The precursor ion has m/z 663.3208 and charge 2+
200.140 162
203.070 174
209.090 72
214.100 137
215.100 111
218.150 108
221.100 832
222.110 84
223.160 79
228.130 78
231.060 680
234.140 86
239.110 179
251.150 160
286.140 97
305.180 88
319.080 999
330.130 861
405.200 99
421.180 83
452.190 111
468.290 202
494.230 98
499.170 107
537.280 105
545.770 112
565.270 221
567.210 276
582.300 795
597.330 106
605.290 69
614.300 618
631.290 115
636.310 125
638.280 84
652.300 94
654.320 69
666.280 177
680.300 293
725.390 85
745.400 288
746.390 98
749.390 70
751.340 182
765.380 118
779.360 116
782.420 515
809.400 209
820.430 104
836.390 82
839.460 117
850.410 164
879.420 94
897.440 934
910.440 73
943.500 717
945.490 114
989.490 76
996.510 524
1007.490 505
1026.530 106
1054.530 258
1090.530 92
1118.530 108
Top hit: DDVVDGGAEHIAK
Chance of being right: 99%
Also possible: none found
PTMs: none
Formula: C55H88N16O22
Intensity explained: 32%
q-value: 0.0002
Neutral mass: 1324.627 Da
Peak labels:
200.140: y2-H2O
203.070: a2
218.150: y2
231.060: b2
330.130: b3
468.290: y4
597.330: y5
654.320: prec-H2O++
725.390: y7
765.380: y8-NH3
782.420: y8
879.420: y9-H2O
897.440: y9
996.510: y10

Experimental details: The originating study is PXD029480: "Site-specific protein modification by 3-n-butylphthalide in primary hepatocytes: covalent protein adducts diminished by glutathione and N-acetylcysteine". Sample source (organism): Rattus norvegicus. The peptides come from proteins digested with trypsin. Instrument used: Q Exactive HF-X.